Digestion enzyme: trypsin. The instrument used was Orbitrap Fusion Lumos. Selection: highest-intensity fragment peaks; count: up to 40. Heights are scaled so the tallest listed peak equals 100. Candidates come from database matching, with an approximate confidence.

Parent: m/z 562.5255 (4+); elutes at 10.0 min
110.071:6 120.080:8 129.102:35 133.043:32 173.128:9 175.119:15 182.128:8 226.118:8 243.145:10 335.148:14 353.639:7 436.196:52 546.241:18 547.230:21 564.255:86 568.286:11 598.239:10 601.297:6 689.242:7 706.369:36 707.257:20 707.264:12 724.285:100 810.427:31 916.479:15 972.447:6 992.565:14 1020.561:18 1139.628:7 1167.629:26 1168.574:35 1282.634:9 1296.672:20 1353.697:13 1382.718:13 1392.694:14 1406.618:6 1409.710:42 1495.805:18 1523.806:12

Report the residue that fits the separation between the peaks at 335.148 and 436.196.
The spacing comes out at 101.048. That corresponds to threonine (T), residue mass 101.048.

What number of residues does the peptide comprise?
It has 19 residues.

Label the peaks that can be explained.
immonium H	110.071
immonium F	120.080
immonium C(cam)	133.043
y(1)	175.119
b(2)-NH3	226.118
b(2)	243.145
y(2)	335.148
y(5)-H2O++	353.639
y(3)	436.196
y(4)-H2O	546.241
y(4)-NH3	547.230
y(4)	564.255
internal-PVSFH	568.286
internal-PLFEGG	601.297
y(5)-NH3	707.257
y(5)	724.285
b(7)	810.427
a(9)	992.565
b(9)	1020.561
a(10)	1139.628
b(10)	1167.629
b(11)	1296.672
b(12)	1353.697
b(13)-H2O	1392.694
a(14)	1495.805
b(14)	1523.806

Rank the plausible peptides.
KNPVSFHPLFEGGLC[+57.0215]QTC[+57.0215]R
Est. probability: 99%
Competing matches: nothing close

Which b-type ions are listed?
b2, b7, b9, b10, b11, b12 and b14.